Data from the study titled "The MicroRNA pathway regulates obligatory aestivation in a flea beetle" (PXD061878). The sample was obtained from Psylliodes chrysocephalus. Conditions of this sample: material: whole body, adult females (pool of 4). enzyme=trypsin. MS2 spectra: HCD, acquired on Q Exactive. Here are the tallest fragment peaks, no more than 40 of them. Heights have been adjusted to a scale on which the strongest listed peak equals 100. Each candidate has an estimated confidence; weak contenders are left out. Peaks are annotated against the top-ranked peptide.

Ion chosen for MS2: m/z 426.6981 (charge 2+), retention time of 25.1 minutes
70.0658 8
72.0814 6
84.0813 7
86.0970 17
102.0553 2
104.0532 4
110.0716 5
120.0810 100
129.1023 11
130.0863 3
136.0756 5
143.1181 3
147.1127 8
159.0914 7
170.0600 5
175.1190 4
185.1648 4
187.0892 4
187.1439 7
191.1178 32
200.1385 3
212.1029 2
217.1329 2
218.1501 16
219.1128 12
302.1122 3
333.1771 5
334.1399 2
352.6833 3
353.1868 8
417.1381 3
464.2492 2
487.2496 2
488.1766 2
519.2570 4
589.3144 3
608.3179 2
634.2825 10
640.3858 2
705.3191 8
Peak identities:
147.1127  y1 +K
218.1501  y2 +A
333.1771  y3 +D
519.2570  y4 +W
634.2825  y5 +D
705.3191  y6 +A
219.1128  b2 +FA
334.1399  b3 +D
129.1023  y1-H2O
130.0863  y1-NH3
200.1385  y2-H2O
191.1178  a2
302.1122  int(DW)
417.1381  int(DWD)
488.1766  int(ADWD)
84.0813  imm(K-NH3)
120.0810  imm(F)
159.0914  imm(W)
Possible sequences:
1) FADWDAK | 99%
Modified residues: none | Chemical formula: C40H53N9O12 | Precursor mass error: +0.3 ppm | Cleavages seen: 6 of 6 | Organism: Psylliodes chrysocephalus | Precursor neutral mass: 851.382 Da | Residues the ladder does not order: none